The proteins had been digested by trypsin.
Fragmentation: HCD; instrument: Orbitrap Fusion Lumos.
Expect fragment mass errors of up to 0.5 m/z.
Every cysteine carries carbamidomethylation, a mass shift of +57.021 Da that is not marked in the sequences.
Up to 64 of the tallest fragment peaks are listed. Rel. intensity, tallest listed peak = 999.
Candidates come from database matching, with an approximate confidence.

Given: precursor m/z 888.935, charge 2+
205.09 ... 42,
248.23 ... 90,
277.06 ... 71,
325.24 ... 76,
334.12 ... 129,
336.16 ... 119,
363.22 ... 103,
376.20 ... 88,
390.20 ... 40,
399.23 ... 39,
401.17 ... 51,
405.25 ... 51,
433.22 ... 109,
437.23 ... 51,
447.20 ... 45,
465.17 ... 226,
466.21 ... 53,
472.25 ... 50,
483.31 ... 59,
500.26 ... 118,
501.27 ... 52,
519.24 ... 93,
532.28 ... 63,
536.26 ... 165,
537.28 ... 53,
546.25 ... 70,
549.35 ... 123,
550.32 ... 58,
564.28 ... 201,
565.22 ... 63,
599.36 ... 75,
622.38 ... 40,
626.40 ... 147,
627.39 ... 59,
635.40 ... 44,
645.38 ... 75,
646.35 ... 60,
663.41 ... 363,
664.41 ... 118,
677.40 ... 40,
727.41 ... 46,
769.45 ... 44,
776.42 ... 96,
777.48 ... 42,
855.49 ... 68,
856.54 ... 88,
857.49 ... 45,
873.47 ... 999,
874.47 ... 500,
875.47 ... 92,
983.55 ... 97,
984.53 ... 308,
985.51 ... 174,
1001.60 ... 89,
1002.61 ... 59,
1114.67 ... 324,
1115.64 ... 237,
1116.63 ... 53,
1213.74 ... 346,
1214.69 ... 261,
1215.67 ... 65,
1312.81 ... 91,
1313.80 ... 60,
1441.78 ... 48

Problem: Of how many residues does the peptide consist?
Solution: 15 residues.

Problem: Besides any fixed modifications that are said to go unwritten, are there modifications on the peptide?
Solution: Yes. To be listed: oxidation on M1.

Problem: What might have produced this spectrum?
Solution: M[Oxidation]GMEVVLQPINWDTK
Confidence: 0.85
Other candidates: MGM[Oxidation]EVVLQPINWDTK 0.15

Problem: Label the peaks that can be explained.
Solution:
y2: 248.23
y3: 363.22
y4: 549.35
y5: 663.41
y7: 873.47
y8: 1001.60
y9: 1114.67
y10: 1213.74
y11: 1312.81
y12: 1441.78
b2: 205.09
b3: 336.16
b4: 465.17
b5: 564.28
y4-NH3: 532.28
y7-H2O: 855.49
y7-NH3: 856.54
b4-H2O: 447.20
b5-H2O: 546.25
a4: 437.23
a5: 536.26
a6: 635.40
y6 or b7: 776.42
b9-H2O or y8-H2O: 983.55
b9-NH3 or y8-NH3: 984.53
b4 isotope: 466.21
y4 isotope: 550.32
b5 isotope: 565.22
y5 isotope: 664.41
y7-NH3 isotope: 857.49
y7 isotope: 874.47
y8 isotope: 1002.61
y9 isotope: 1115.64
y10 isotope: 1214.69
y11 isotope: 1313.80

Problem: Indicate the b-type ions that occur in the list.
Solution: b2, b3, b4 and b5.

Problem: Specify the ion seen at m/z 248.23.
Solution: The ion observed at m/z 248.23 is y2. It represents the last 2 residues (TK), charge 1+.

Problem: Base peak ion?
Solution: m/z 873.47, ion y7, the last 7 residues (PINWDTK), charge 1+.

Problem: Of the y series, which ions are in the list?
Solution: y2, y3, y4, y5, y7, y8, y9, y10, y11 and y12.